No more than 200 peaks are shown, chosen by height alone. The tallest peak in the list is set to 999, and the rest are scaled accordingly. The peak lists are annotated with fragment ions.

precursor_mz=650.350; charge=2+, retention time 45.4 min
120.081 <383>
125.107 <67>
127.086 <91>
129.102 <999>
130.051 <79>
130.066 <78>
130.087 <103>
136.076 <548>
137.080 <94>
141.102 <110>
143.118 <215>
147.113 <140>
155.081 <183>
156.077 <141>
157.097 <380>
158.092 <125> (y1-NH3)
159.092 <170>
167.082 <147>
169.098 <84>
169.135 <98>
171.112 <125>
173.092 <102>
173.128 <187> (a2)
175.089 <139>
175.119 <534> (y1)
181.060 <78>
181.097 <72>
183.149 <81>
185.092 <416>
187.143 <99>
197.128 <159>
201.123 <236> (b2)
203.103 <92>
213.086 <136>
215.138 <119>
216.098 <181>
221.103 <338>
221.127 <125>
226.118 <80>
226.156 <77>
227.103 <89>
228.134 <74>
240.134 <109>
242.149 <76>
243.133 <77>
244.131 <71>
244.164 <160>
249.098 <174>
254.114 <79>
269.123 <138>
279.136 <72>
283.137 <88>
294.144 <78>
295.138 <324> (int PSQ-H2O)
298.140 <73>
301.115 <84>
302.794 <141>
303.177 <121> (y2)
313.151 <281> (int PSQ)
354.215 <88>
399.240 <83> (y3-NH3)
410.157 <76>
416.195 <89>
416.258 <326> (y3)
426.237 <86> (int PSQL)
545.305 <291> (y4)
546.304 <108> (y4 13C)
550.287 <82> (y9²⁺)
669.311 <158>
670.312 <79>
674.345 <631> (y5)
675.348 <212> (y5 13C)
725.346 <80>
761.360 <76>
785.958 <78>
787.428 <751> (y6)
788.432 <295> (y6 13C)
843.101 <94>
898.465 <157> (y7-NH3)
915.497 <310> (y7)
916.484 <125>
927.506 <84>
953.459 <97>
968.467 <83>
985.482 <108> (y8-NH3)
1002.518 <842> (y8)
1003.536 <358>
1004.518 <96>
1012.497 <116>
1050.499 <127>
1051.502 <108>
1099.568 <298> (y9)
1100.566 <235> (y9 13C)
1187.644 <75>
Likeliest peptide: LSPSQLEELQR (confident)
Modifications: none
Elemental formula: C55H94N16O20
Calculated mass: 1298.6830 Da
Explained intensity: 39%
Residues whose order the peaks leave open: L1-S2

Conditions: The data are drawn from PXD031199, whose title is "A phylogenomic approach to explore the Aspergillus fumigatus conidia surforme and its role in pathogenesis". Experimental condition: material: conidial surface peptides (trypsin shaving); medium: potato dextrose agar. Digestion: trypsin. The mass spectrometer used for acquisition was Q Exactive HF.